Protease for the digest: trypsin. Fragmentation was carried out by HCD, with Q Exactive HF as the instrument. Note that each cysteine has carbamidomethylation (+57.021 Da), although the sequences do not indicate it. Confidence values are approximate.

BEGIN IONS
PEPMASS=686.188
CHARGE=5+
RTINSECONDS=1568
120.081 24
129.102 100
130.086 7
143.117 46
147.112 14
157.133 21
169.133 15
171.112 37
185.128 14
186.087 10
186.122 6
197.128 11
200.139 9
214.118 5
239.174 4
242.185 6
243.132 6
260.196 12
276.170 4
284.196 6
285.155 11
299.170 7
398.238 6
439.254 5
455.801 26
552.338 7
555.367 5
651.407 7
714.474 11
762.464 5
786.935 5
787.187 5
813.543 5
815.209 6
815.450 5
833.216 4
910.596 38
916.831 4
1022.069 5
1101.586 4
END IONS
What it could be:
* VAIANVLKEEGFIEDFKIEGDAKPVLELVLK [fairly high]
Calculated monoisotopic mass: 3425.9062 Da
Intensity explained: 92%
Observed mass: 3425.904 Da
Assignments:
m/z 120.081: immonium F
m/z 129.102: y1-H2O
m/z 130.086: y1-NH3
m/z 143.117: a2
m/z 147.112: y1
m/z 157.133: internal AI-CO
m/z 169.133: internal PV-CO
m/z 171.112: b2
m/z 185.128: internal AI
m/z 186.087: internal AN
m/z 186.122: internal NV-CO
m/z 197.128: internal PV
m/z 200.139: internal AK
m/z 214.118: internal NV
m/z 242.185: y2-H2O
m/z 243.132: internal IE
m/z 260.196: y2
m/z 276.170: internal FK
m/z 284.196: b3
m/z 285.155: internal ANV
m/z 299.170: internal IAN
m/z 398.238: internal IANV
m/z 439.254: internal PVLE
m/z 455.801: y8++
m/z 552.338: internal PVLEL
m/z 555.367: y10++
m/z 651.407: internal PVLELV
m/z 714.474: y6
m/z 813.543: y7
m/z 910.596: y8
m/z 1022.069: y18++